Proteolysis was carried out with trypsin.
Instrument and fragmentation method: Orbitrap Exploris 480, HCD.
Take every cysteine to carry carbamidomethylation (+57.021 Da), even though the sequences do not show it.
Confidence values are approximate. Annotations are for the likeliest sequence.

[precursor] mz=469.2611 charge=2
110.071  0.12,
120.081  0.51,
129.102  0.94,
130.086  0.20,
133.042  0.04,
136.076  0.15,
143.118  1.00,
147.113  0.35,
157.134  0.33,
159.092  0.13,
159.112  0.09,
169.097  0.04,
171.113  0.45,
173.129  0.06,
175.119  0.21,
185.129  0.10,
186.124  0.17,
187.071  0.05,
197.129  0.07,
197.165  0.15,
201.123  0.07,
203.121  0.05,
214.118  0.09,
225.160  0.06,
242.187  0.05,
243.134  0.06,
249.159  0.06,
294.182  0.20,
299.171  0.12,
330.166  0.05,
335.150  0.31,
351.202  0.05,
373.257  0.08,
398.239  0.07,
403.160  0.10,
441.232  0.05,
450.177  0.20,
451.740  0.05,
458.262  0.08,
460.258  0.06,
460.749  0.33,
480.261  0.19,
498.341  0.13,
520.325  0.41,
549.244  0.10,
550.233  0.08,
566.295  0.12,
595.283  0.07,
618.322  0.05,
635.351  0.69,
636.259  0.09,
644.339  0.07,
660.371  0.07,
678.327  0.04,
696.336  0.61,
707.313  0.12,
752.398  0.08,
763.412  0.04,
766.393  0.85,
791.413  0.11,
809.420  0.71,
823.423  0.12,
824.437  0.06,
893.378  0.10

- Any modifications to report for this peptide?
  None.

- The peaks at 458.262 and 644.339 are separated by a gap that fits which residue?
  The difference is 186.077, which corresponds to tryptophan (W), residue mass 186.079.

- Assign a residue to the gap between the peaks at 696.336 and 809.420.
  gap=113.084; residue=leucine or isoleucine (L/I); residue mass=113.084

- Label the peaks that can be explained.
  147.11 is y1, 294.18 is y2, 480.26 is y3, 595.28 is y4, 696.34 is y5, 809.42 is y6, 242.19 is b2, 458.26 is b4, 644.34 is b5, 791.41 is b6, 129.10 is y1-H2O, 130.09 is y1-NH3, 678.33 is y5-H2O, 225.16 is b2-NH3, 441.23 is b4-NH3, 763.41 is a6, 460.26 is prec-H2O²⁺, 460.75 is prec-NH3²⁺, 330.17 is int. LTD, 403.16 is int. TDW, 550.23 is int. TDWF, 120.08 is immonium F, 159.09 is immonium W

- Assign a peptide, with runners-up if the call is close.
  1) KLTDWFK - 99%
Probably co-isolated: AINVLGEASVDCR [z=3] - 175.12 is y1, 185.13 is b2, 299.17 is b3, 335.15 is y2, 398.24 is b4, 450.18 is y3, 549.24 is y4, 707.31 is y6, 893.38 is y8